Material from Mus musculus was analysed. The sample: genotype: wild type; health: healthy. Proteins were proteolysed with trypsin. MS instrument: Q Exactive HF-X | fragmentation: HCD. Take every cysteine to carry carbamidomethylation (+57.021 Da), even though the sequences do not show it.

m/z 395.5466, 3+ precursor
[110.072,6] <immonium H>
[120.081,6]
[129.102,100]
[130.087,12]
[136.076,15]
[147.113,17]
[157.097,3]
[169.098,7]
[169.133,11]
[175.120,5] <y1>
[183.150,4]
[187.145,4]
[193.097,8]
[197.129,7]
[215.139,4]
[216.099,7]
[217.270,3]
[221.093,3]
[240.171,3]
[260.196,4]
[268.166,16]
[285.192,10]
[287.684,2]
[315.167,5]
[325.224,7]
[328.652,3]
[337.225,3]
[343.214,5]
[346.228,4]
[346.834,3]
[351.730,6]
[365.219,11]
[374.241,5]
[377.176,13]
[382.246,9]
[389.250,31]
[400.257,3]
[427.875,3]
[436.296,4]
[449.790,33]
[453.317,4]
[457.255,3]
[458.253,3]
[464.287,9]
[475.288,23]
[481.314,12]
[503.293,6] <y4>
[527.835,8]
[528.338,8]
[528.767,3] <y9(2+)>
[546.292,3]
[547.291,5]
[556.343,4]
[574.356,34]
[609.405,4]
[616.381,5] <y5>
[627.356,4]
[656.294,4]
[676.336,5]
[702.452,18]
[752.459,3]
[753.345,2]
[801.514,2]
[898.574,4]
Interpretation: KMGN(+0.98)HLTNLR
Estimated confidence: uncertain
Other contenders: n/a